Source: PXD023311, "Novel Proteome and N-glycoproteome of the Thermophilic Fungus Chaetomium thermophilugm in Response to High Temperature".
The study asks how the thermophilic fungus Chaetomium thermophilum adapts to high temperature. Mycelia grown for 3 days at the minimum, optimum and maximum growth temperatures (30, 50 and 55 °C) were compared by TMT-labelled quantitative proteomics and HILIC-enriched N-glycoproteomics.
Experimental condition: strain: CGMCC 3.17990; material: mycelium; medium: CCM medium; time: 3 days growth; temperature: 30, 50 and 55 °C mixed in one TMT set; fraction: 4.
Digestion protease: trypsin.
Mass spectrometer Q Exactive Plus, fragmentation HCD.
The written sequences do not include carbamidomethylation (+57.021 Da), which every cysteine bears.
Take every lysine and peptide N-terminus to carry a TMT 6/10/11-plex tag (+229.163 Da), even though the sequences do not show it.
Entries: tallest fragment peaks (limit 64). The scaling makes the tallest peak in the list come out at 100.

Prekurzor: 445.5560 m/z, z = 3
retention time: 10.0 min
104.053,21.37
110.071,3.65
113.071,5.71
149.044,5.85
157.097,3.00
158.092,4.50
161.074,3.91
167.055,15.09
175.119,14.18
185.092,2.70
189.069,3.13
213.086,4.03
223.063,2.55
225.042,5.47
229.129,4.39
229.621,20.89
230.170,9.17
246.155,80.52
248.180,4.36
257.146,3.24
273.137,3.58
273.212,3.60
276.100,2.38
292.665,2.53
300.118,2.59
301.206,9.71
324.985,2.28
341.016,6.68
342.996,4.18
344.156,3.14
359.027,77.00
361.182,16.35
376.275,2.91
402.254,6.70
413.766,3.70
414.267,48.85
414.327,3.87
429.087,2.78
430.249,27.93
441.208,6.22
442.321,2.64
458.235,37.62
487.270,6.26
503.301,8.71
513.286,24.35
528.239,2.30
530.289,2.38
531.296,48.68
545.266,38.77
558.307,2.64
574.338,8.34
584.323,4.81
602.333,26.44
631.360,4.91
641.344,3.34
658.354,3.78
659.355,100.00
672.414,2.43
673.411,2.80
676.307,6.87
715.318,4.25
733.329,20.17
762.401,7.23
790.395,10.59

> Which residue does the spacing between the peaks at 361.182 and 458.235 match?
Spacing 97.053 -> proline (P), residue mass 97.053.

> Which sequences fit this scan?
AETAGMSPDAR, probability 99%

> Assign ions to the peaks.
imm(M) at 104.053, internal SP-CO at 157.097, y1-NH3 at 158.092, internal GM-CO at 161.074, y1 at 175.119, internal SP at 185.092, internal GM at 189.069, internal PD at 213.086, y2-NH3 at 229.129, y4^2 at 229.621, whole tag at 230.170, y2 at 246.155, y5^2 at 273.137, a1 at 273.212, internal GMS at 276.100, internal SPD at 300.118, b1 at 301.206, y3-NH3 at 344.156, y3 at 361.182, a2 at 402.254, b2 at 430.249, y4-NH3 at 441.208, y4 at 458.235, a3 at 503.301, b3-H2O at 513.286, y5-NH3 at 528.239, b3 at 531.296, y5 at 545.266, a4 at 574.338, b4-H2O at 584.323, b4 at 602.333, a5 at 631.360, b5-H2O at 641.344, b5 at 659.355, y6 at 676.307, y7-H2O at 715.318, y7 at 733.329, a6 at 762.401, b6 at 790.395

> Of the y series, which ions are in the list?
y1, y2, y3, y4, y5, y6 and y7.